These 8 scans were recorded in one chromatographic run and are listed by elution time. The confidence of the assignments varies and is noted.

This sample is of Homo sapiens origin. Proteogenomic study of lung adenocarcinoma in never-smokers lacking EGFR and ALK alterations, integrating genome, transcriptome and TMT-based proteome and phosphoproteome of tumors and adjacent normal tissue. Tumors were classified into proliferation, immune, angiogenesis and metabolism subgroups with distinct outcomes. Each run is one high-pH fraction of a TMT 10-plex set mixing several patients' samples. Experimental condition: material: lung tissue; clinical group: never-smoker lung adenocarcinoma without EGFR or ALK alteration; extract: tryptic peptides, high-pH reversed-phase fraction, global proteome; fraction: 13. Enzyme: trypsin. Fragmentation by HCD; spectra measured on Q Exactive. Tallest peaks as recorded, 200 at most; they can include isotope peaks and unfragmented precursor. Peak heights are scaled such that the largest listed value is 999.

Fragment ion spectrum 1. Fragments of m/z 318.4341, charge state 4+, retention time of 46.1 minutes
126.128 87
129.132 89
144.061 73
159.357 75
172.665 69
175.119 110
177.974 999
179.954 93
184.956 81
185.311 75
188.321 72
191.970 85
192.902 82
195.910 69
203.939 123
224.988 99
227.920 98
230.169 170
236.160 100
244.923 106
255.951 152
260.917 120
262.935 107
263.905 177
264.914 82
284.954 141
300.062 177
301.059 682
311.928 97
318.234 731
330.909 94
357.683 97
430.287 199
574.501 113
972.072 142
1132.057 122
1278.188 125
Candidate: no peptide assigned

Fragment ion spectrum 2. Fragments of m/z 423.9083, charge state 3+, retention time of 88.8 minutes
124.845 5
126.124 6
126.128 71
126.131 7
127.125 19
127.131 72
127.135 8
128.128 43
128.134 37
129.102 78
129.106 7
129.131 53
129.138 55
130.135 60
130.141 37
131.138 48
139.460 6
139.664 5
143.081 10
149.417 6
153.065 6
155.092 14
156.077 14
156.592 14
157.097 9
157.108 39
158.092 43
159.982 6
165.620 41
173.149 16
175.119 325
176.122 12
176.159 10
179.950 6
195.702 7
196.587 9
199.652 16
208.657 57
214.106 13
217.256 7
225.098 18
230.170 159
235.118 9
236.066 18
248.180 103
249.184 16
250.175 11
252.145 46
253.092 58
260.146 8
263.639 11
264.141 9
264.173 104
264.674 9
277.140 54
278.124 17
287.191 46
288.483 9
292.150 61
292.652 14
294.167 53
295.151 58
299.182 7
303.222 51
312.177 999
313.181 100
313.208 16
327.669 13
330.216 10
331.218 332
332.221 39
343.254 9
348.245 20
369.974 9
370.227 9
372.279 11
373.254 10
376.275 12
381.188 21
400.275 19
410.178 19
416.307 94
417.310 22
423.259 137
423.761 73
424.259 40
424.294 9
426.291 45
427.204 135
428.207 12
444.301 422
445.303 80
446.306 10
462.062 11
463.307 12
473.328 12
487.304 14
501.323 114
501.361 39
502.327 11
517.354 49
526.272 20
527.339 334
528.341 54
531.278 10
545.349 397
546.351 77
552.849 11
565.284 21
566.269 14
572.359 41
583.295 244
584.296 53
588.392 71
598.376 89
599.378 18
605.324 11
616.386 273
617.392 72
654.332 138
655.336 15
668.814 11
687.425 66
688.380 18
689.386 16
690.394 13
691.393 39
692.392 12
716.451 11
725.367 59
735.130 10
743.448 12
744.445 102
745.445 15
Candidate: no reliable match

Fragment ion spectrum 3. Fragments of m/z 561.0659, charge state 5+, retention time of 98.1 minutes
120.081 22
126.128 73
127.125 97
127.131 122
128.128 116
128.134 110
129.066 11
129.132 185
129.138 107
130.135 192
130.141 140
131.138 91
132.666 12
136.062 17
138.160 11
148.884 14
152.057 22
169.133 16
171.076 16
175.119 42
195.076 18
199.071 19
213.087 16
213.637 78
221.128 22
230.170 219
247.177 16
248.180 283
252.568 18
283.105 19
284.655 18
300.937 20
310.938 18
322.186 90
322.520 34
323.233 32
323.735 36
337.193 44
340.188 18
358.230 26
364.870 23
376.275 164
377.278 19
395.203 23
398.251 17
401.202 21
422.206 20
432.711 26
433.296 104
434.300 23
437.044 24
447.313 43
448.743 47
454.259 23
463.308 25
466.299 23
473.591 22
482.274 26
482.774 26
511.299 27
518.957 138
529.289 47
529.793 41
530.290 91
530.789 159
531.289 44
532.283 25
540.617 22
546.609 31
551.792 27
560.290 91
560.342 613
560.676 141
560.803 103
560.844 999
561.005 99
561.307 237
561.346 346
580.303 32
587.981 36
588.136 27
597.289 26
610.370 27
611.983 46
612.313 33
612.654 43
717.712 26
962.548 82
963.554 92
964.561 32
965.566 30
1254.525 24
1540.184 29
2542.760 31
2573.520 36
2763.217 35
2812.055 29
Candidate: no reliable match

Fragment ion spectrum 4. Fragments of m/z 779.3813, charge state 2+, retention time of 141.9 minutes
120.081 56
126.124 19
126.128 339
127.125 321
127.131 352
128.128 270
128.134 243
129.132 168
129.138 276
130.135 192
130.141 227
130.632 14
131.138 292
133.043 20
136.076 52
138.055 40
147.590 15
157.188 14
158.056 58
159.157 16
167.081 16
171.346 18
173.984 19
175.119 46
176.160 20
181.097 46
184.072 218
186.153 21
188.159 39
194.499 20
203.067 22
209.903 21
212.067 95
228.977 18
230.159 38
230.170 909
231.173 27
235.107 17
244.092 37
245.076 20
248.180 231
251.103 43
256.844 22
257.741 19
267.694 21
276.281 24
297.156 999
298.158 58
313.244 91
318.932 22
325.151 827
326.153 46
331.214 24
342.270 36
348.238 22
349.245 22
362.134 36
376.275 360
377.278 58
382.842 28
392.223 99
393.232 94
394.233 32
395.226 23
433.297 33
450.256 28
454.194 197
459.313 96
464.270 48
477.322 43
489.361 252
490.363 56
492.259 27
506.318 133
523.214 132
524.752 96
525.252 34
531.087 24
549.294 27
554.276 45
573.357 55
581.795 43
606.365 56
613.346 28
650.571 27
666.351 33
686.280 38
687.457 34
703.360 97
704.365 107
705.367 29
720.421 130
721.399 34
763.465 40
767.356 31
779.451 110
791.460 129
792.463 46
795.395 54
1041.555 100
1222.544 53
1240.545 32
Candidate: unassigned

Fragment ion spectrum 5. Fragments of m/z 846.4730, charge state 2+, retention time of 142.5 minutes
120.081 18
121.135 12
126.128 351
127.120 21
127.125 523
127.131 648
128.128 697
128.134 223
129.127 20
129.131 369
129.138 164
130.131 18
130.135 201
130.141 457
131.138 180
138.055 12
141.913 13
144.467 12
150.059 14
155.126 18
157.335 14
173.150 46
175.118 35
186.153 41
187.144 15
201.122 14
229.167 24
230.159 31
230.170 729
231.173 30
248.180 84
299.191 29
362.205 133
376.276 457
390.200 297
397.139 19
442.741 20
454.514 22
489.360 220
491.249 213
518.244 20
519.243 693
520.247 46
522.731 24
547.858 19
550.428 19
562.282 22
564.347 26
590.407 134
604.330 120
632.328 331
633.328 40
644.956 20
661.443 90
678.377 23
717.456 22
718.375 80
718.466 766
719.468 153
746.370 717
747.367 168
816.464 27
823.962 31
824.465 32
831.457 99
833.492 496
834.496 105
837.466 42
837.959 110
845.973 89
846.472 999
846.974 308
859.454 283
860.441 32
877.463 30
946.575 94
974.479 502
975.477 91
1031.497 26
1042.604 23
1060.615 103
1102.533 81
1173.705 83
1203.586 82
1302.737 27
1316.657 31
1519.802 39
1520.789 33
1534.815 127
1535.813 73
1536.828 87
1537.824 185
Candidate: no reliable match

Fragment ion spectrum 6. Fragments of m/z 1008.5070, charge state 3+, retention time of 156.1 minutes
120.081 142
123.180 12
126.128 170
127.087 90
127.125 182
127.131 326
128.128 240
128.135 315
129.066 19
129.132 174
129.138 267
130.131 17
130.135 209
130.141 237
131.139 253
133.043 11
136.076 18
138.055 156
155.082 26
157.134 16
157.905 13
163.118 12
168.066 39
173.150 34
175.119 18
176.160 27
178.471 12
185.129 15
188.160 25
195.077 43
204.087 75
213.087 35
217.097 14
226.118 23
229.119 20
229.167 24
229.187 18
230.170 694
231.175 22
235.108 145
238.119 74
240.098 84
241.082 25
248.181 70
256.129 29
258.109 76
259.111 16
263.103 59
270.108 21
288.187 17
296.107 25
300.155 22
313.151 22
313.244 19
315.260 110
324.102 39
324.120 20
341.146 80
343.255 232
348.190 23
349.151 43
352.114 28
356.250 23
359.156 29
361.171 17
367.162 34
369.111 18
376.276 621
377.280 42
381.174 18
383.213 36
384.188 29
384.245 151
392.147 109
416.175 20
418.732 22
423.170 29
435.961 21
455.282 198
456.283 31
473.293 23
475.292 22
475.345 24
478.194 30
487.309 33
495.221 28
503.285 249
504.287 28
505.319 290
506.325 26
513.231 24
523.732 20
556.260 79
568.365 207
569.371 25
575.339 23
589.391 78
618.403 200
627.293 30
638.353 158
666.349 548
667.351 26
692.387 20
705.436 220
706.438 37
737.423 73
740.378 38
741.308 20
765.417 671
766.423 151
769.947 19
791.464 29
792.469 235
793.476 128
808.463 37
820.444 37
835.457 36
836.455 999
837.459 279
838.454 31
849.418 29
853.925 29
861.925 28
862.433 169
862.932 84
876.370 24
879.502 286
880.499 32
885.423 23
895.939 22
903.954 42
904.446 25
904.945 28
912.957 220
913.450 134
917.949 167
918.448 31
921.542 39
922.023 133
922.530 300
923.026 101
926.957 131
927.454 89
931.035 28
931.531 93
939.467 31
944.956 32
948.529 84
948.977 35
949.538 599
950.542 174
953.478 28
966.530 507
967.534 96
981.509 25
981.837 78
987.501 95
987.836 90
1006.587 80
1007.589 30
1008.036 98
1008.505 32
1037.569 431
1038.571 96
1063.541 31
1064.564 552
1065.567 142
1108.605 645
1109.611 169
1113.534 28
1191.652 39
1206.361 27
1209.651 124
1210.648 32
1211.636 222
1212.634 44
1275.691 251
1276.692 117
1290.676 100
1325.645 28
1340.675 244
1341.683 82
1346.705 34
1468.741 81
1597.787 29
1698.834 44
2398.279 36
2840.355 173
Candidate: none found

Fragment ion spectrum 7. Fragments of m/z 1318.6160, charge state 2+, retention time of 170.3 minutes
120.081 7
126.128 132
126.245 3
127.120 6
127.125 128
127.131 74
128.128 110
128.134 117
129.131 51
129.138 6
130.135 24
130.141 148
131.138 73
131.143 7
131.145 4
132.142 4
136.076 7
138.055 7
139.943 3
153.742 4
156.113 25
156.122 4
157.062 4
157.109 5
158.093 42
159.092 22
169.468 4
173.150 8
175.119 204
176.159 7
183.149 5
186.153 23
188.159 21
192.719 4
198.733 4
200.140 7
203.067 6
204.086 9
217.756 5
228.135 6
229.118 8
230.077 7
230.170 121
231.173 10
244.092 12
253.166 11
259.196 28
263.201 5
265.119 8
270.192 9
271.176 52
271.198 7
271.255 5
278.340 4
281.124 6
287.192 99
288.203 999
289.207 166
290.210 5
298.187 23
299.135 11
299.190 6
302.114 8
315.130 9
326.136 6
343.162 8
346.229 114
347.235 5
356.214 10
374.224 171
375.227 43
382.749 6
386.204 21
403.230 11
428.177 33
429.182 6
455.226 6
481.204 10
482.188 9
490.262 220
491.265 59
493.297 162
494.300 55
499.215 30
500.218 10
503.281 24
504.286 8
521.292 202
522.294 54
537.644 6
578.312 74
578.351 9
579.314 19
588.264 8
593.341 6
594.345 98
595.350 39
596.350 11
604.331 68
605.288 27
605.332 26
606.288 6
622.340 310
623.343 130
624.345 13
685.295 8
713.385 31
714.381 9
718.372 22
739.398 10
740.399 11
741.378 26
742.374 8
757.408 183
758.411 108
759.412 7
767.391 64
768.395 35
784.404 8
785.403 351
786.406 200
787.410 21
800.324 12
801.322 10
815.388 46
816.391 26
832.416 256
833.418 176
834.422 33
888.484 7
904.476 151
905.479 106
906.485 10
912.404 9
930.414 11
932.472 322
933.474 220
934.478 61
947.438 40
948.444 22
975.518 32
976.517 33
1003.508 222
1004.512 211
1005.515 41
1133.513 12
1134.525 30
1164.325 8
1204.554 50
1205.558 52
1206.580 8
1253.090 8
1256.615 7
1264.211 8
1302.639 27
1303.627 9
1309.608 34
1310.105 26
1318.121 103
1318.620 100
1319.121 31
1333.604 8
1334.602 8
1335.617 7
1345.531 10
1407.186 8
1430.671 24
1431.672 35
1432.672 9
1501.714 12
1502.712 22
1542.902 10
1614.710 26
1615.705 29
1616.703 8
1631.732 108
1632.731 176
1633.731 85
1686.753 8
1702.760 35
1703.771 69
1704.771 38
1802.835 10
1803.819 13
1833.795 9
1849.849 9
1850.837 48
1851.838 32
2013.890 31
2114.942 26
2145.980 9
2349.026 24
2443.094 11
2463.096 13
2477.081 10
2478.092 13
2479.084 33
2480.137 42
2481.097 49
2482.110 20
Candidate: not identified

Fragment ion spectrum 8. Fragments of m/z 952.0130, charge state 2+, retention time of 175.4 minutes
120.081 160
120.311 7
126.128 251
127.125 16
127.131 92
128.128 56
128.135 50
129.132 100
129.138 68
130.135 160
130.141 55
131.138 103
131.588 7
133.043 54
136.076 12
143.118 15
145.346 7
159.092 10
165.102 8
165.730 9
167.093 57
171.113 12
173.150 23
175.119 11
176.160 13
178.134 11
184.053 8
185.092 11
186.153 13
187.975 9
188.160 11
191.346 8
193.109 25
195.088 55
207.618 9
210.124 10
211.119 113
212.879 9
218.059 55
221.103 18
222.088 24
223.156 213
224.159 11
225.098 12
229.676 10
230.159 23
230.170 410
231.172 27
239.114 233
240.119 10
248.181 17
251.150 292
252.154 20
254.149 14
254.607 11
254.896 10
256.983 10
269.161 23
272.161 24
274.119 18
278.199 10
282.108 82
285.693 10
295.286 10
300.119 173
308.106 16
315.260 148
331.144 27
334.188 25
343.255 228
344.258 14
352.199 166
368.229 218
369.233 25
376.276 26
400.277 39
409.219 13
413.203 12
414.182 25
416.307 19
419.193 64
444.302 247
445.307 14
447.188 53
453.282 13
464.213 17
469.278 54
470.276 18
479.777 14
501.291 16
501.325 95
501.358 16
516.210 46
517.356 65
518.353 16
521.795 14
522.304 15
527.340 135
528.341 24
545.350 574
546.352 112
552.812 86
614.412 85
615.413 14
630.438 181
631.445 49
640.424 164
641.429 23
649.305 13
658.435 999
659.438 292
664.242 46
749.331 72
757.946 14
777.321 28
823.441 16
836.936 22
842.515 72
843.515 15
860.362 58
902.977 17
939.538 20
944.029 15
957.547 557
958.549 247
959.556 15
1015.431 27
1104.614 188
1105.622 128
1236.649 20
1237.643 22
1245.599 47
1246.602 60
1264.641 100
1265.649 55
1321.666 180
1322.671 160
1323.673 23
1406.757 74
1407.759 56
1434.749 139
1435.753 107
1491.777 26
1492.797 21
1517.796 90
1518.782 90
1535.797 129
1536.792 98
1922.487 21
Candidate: no peptide assigned